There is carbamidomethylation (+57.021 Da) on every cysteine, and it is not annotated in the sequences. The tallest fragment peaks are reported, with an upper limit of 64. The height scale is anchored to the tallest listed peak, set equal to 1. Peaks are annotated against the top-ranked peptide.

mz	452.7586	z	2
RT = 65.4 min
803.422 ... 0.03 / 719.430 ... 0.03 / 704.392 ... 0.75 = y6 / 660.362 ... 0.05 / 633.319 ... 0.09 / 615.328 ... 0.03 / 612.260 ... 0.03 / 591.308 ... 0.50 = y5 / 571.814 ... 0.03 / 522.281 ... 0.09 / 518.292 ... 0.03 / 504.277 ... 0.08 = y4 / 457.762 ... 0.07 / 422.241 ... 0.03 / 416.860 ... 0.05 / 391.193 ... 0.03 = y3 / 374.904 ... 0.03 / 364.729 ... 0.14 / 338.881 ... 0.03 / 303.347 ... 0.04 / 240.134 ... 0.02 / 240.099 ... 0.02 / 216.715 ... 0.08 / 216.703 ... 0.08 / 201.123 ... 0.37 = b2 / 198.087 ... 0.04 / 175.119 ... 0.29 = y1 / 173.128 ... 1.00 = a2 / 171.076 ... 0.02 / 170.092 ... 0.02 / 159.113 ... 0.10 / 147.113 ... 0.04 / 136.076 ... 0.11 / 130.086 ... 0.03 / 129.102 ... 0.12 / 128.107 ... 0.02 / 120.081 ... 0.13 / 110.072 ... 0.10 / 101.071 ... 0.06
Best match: TVISLTDR, fair, 80%
Observed mass: 903.503 Da

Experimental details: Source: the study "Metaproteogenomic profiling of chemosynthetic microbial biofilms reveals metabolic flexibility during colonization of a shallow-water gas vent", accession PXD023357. Recorded for this sample: organism: microbial mat metagenome (Epsilon- and Gammaproteobacteria); material: filamentous microbial biofilm; setting: shallow-water marine gas vent, about 3 m depth; extract: total protein, Laemmli buffer and urea, in-gel trypsin digest; method: label-free nanoLC-MS/MS, C18, Q Exactive HF, data-dependent acquisition. The proteins were cleaved with trypsin.